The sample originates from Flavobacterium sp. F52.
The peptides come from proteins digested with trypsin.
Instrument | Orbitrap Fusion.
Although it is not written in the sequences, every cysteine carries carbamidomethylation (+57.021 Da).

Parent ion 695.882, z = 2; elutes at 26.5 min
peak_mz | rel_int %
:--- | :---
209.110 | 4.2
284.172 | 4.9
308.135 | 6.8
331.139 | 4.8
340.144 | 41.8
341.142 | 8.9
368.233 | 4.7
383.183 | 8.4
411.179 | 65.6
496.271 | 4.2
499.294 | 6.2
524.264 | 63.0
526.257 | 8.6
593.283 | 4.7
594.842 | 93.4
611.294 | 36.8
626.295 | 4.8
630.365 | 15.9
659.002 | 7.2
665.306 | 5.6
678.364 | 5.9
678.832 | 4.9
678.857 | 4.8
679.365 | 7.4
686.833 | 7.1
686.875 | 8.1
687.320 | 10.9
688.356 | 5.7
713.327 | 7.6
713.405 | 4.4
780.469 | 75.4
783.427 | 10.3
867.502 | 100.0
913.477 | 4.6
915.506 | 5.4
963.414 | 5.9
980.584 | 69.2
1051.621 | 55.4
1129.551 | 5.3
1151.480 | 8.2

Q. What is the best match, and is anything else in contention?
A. MAHAISPIANPLR
Probability correct: 99%

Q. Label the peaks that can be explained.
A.
499.29  y4
780.47  y7 +PIA
867.50  y8 +S
980.58  y9 +I
1051.62  y10 +A
594.84  y11 2+ +H
630.37  y12 2+ +A
340.14  b3 +MAH
411.18  b4 +A
524.26  b5 +I
611.29  b6 +S
593.28  b6-H2O
383.18  a4
496.27  a5
686.88  precursor-H2O 2+